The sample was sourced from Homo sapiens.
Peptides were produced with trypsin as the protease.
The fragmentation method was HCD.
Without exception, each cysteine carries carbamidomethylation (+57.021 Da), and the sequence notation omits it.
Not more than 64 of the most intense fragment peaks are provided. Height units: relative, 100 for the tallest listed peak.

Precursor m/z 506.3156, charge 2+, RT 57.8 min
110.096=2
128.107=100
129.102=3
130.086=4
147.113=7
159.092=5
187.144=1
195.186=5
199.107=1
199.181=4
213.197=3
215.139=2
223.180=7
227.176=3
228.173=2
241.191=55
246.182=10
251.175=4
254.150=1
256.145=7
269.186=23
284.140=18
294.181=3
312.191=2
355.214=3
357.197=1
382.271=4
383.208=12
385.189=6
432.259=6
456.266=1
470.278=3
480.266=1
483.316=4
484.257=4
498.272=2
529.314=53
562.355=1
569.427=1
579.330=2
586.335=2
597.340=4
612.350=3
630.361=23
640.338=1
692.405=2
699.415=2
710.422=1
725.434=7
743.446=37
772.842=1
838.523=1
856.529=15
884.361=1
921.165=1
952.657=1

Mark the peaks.
y1 at 147.113, y2 at 246.182, y3 at 432.259, y4 at 529.314, y5 at 630.361, y6 at 743.446, y7 at 856.529, b2 at 269.186, b3 at 382.271, b4 at 483.316, y1-H2O at 129.102, y1-NH3 at 130.086, y2-H2O at 228.173, y5-H2O at 612.350, y6-H2O at 725.434, y7-H2O at 838.523, b2-H2O at 251.175, b5-H2O at 562.355, a1 at 128.107, a2 at 241.191, internal LT-CO at 187.144, internal TP at 199.107, internal LL-CO at 199.181, internal LT at 215.139, internal LL at 227.176, internal PW-CO at 256.145, internal PW at 284.140, internal LTP-H2O at 294.181, internal LTP at 312.191, internal PWV at 383.208, internal TPW at 385.189, internal TPWV at 484.257, internal LTPW at 498.272, Imm-W at 159.092

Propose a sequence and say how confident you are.
[Acetyl]-LLLTPWVK
Match probability: 99%

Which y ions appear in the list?
y1, y2, y3, y4, y5, y6 and y7.

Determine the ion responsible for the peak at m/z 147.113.
Peak at m/z 147.113, assigned y1: the last residue (K), charge 1+.

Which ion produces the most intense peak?
At m/z 128.107 the ion is a1, which denotes the first residue (L), charge 1+, minus CO.